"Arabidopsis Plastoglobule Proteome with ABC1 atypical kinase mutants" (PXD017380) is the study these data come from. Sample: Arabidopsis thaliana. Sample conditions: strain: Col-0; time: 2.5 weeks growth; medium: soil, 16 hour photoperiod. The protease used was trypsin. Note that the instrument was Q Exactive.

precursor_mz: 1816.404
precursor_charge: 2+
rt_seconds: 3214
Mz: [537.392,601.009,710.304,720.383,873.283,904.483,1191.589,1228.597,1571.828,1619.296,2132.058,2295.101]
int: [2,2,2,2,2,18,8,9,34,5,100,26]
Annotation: 904.483: y8 | 1191.589: y11 +ATD | 1571.828: y15 | 2132.058: y21 | 2295.101: y22 +Y
Candidate: VAGNGPLGEAEDLLYPGGSFDPLGLATDPEAFAELK as its M+1 isotope, long shot, 35%; or VAGDGPLGEAEDLLYPGGSFDPLGLATDPEAFAELK, long shot, 25%
Another sequence also explains some of the peaks.